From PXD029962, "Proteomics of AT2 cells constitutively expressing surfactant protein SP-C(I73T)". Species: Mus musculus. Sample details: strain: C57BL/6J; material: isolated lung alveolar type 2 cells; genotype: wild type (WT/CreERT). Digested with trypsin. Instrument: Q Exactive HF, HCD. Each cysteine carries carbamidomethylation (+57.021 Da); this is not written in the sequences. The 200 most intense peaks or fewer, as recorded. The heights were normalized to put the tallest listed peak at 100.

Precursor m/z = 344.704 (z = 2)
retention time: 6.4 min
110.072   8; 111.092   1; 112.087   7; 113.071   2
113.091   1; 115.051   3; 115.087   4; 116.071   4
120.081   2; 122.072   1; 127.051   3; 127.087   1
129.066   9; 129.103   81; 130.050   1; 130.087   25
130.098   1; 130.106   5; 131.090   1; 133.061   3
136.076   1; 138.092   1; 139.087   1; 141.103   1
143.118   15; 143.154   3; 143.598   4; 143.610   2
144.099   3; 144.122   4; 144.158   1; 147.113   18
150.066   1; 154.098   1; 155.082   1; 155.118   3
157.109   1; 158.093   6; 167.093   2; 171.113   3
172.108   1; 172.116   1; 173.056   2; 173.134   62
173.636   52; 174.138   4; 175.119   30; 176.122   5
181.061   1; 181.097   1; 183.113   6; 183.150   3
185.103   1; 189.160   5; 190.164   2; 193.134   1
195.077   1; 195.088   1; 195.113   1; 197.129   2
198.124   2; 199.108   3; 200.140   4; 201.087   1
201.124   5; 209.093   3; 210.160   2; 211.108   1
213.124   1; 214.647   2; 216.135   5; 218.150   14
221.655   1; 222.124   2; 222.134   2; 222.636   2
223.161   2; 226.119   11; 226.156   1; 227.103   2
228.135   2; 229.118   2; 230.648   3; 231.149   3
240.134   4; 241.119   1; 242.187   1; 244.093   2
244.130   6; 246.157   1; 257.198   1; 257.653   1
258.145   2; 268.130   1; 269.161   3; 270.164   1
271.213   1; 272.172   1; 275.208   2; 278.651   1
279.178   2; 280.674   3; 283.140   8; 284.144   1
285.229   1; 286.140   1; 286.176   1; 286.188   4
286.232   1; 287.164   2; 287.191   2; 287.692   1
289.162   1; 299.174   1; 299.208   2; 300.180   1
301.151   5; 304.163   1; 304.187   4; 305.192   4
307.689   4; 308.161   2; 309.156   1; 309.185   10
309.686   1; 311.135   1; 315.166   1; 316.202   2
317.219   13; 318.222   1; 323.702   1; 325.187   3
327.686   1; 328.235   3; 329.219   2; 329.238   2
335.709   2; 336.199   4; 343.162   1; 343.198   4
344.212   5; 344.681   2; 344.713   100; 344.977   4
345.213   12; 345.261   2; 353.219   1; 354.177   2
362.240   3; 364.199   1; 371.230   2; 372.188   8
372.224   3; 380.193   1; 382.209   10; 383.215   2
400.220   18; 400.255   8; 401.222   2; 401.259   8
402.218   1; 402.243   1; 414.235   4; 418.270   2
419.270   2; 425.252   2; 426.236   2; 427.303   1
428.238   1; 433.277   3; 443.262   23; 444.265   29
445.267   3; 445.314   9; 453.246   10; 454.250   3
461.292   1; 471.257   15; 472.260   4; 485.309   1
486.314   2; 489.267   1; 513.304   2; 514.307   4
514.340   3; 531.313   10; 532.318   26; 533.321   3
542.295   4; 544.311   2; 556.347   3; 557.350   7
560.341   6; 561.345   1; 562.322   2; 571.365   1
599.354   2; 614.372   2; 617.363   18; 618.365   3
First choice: AGDKVAK (secure)
Monoisotopic mass: 687.3915 Da
Matched intensity: 32%
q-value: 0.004
Observed mass: 687.393 Da
Termini: one end was not made by the enzyme
Order not shown by the fragments: none
Marked peaks: 129.066 (b2+), 129.103 (y1-H2O+), 130.087 (y1-NH3+), 131.090 (y1-NH3+ iso1), 147.113 (y1+), 200.140 (y2-H2O+), 201.124 (y2-NH3+), 214.647 (y4-NH3++), 218.150 (y2+), 223.161 (y4++), 244.093 (b3+), 280.674 (y5++), 299.208 (y3-H2O+), 301.151 (int. GDK), 309.185 (y6++), 309.686 (y6++ iso1), 317.219 (y3+), 318.222 (y3+ iso1), 343.198 (int. DKV), 354.177 (b4-H2O+), 372.188 (b4+), 400.220 (int. GDKV), 401.222 (int. GDKV iso1), 414.235 (int. DKVA), 427.303 (y4-H2O+), 443.262 (a5+), 445.314 (y4+), 453.246 (b5-H2O+), 454.250 (b5-H2O+ iso1), 471.257 (b5+), 472.260 (b5+ iso1), 542.295 (b6+), 560.341 (y5+), 561.345 (y5+ iso1), 599.354 (y6-H2O+), 617.363 (y6+), 618.365 (y6+ iso1)